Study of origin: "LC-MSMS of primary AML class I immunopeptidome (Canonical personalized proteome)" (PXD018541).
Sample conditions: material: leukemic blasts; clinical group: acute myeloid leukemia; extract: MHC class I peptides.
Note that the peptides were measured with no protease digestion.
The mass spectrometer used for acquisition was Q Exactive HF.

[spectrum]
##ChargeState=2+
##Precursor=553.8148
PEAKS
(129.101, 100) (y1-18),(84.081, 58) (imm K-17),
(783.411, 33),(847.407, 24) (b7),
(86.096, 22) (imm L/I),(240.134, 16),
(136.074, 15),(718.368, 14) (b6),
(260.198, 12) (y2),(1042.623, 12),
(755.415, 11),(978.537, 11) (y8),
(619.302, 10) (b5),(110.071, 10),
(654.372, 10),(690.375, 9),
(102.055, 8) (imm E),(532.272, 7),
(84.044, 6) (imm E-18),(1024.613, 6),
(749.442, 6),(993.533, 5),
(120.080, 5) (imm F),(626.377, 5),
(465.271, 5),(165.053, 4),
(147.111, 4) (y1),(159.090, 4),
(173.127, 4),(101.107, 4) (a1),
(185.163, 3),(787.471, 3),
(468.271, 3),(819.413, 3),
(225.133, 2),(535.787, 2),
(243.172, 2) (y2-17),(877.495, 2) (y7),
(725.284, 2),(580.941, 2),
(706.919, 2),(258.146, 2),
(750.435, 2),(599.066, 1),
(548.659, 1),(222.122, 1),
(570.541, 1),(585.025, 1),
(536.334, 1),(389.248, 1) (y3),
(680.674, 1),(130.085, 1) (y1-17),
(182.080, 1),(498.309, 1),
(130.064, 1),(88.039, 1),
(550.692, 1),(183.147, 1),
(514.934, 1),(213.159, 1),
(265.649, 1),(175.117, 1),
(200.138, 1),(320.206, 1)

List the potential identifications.
KTFNQVEIK - 90%